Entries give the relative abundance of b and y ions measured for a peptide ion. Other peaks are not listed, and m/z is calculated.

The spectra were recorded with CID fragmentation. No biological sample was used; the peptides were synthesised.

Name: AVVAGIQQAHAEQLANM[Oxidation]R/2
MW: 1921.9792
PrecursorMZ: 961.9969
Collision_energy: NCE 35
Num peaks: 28
398.240 8 b5
436.197 8 y3
507.234 15 y4
511.324 8 b6
620.318 15 y5
748.377 38 y6
763.381 15 y13 2+
767.441 23 b8
791.891 23 y14 2+
827.410 54 y15 2+
838.478 31 b9
874.941 8 b17 2+
876.944 46 y16 2+
877.420 62 y7
926.478 15 y17 2+
948.457 69 y8
975.537 31 b10
1046.574 46 b11
1085.516 100 y9
1156.553 54 y10
1175.617 38 b12
1284.611 31 y11
1303.675 23 b13
1412.670 38 y12
1416.759 31 b14
1487.797 23 b15
1582.775 8 y14
1601.839 8 b16

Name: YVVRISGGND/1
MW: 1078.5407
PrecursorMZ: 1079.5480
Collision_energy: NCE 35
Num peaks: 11
362.207 2 b3
449.163 2 y5
518.309 18 b4
562.247 4 y6
631.393 10 b5
718.425 9 b6
775.446 5 b7
817.416 6 y8
832.468 8 b8
916.485 3 y9
946.510 100 b9

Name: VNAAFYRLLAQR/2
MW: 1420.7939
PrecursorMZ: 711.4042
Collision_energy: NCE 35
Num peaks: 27
214.119 16 b2
285.156 32 b3
303.178 11 y2
356.193 7 b4
374.215 29 y3
378.746 3 y6 2+
460.277 3 y7 2+
468.259 2 b8 2+
487.299 24 y4
503.261 4 b5
533.811 12 y8 2+
569.330 12 y9 2+
600.383 50 y5
604.849 28 y10 2+
624.348 3 b11 2+
661.870 6 y11 2+
666.325 7 b6
756.484 3 y6
822.426 31 b7
919.547 10 y7
935.510 16 b8
1048.594 46 b9
1066.616 24 y8
1119.631 38 b10
1137.653 5 y9
1208.690 2 y10
1247.690 100 b11

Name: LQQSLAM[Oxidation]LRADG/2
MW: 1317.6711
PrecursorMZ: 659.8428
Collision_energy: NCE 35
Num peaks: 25
242.150 21 b2
262.103 5 y3
370.208 16 b3
375.184 3 y7 2+
418.204 42 y4
431.726 5 y8 2+
457.241 16 b4
475.242 12 y9 2+
529.295 42 b9 2+
531.289 51 y5
539.271 36 y10 2+
564.813 32 b10 2+
570.325 42 b5
603.301 45 y11 2+
622.327 87 b11 2+
641.362 76 b6
678.324 38 y6
749.361 100 y7
788.397 16 b7
862.445 26 y8
901.481 22 b8
949.477 53 y9
1057.582 24 b9
1077.536 82 y10
1128.619 1 b10

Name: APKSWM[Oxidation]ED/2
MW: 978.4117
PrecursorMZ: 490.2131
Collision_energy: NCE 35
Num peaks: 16
169.097 6 b2
263.087 10 y2
297.192 16 b3
359.173 9 b6 2+
384.224 6 b4
406.168 4 y6 2+
410.123 32 y3
423.694 49 b7 2+
454.695 100 y7 2+
570.303 14 b5
596.202 5 y4
683.234 16 y5
717.339 44 b6
811.329 25 y6
846.381 10 b7
908.382 5 y7

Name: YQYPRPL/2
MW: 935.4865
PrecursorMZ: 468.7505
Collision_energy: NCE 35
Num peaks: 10
229.155 3 y2
292.129 67 b2
385.256 2 y3
387.219 2 y6 2+
403.203 4 b6 2+
455.193 24 b3
482.309 50 y4
645.372 100 y5
708.346 2 b5
805.399 3 b6

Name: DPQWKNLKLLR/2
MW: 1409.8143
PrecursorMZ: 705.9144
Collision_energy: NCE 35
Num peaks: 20
288.203 11 y2
341.146 8 b3
401.287 22 y3
527.225 17 b4
529.382 20 y4
535.845 17 y8 2+
562.317 3 b9 2+
599.875 31 y9 2+
618.859 8 b10 2+
642.466 23 y5
655.320 8 b5
756.509 80 y6
769.363 5 b6
882.447 6 b7
884.604 66 y7
1010.542 6 b8
1070.683 100 y8
1123.626 5 b9
1198.742 5 y9
1236.710 9 b10

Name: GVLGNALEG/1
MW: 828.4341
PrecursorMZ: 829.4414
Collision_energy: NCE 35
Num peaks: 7
441.246 11 b5
503.246 3 y5
512.283 49 b6
560.267 23 y6
625.367 29 b7
673.352 94 y7
754.409 100 b8

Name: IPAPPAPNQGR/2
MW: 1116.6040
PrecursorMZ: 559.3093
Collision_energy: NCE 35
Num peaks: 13
211.144 3 b2
282.181 3 b3
370.196 4 y7 2+
379.234 1 b4
418.722 100 y8 2+
454.241 7 y9 2+
502.767 14 y10 2+
547.324 2 b6
571.295 5 y5
642.332 1 y6
739.385 13 y7
836.437 12 y8
907.474 8 y9